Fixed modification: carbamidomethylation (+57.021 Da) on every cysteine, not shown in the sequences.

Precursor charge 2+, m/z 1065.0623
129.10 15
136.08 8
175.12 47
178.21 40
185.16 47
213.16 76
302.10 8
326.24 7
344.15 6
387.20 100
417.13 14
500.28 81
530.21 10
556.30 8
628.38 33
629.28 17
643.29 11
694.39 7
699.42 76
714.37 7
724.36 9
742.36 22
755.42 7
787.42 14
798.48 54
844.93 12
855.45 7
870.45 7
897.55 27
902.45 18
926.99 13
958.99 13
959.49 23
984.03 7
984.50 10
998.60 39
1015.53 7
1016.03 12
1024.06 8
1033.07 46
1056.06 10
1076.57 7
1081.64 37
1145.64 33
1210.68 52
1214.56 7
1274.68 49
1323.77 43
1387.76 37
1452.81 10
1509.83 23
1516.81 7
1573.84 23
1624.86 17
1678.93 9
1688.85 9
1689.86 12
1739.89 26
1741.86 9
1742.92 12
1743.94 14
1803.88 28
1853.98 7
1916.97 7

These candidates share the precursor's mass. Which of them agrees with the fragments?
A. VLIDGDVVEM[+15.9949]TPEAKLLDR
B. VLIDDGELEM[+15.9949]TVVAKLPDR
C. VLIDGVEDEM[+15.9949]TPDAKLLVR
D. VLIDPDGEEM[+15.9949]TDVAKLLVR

B.

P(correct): 99%
Labelled peaks: y1 175.12, y3 387.20, y4 500.28, y5 628.38, y6 699.42, y7 798.48, y8 897.55, y9 998.60, y10 1145.64, y11 1274.68, y12 1387.76, y12++ 694.39, y13 1516.81, y14 1573.84, y14++ 787.42, y15 1688.85, y15++ 844.93, y16 1803.88, y16++ 902.45, y17 1916.97, y17++ 958.99, y18++ 1015.53, b2 213.16, b3 326.24, b5 556.30, b7 742.36, b8 855.45, b9 984.50, b16 1742.92, y10-CH4SO 1081.64, y11-CH4SO 1210.68, y12-CH4SO 1323.77, y13-CH4SO 1452.81, y14-CH4SO 1509.83, y14-CH4SO++ 755.42, y15-CH4SO 1624.86, y16-CH4SO 1739.89, y16-CH4SO++ 870.45, y17-CH4SO++ 926.99, b7-H2O 724.36, b11-H2O 1214.56, b16-CH4SO 1678.93, a2 185.16, a7 714.37, parent-CH4SO++ 1033.07, parent-H2O++ 1056.06, DGE internal 302.10, IDD internal 344.15, DDGE internal 417.13, y17++ M+1 959.49, y18++ M+1 1016.03, y15 M+1 1689.86, b16 M+1 1743.94